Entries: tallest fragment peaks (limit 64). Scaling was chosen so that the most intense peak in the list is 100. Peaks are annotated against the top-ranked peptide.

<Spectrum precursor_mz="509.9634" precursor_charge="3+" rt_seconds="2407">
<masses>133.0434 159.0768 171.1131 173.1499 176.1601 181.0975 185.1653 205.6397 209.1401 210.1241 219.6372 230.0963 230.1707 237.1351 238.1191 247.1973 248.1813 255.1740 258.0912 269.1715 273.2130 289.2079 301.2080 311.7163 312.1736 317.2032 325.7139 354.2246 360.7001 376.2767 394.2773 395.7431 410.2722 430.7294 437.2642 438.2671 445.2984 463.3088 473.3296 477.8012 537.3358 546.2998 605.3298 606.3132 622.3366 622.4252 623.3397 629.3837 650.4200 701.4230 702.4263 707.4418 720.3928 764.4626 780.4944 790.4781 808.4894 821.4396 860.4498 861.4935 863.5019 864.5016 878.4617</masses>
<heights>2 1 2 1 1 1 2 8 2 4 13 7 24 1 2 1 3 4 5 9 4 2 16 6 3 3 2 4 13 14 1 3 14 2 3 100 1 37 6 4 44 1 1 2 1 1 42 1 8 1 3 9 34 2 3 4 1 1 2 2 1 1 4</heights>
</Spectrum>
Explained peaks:
y1: 376.28
y2: 463.31
y3: 623.34
y3^2: 312.17
y4: 720.39
y4^2: 360.70
y5: 821.44
y6: 878.46
b1: 301.21
b2: 438.27
b2^2: 219.64
b3: 537.34
b3^2: 269.17
b4: 650.42
b4^2: 325.71
b5: 707.44
b5^2: 354.22
b6: 808.49
y2-H2O: 445.30
y3-H2O: 605.33
y3-NH3: 606.31
y6-H2O: 860.45
y6-H2O^2: 430.73
b6-H2O: 790.48
b6-H2O^2: 395.74
a1: 273.21
a2: 410.27
a4: 622.43
a6: 780.49
int. GT: 159.08
int. IG: 171.11
int. HV-CO: 209.14
int. PC[Carbamidomethyl]-CO: 230.10
int. HV: 237.14
int. PC[Carbamidomethyl]: 258.09
imm. C(cam): 133.04
cleaved tag: 230.17
Best hit: [TMT6plex]-AHVIGTPC[Carbamidomethyl]SK[TMT6plex]
Assignment confidence: confident
Modifications: a TMT 6/10/11-plex tag on the N-terminus, carbamidomethylation on C8 and a TMT 6/10/11-plex tag on K10
Calculated mass: 1526.8645 Da
Error: +2.5 ppm
Share of listed intensity explained: 87%
Backbone bonds with an ion: 9 of 9
From protein: Oligodendrocyte-myelin glycoprotein (Omg, Q63912)
Position in protein: 247-256
Species: Mus musculus
Order not fixed by the main ion series: none

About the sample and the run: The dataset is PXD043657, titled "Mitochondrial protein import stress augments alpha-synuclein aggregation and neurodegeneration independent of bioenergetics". Sample origin: Mus musculus. Peptides were generated by digestion with trypsin. Source instrument: Orbitrap Fusion Lumos.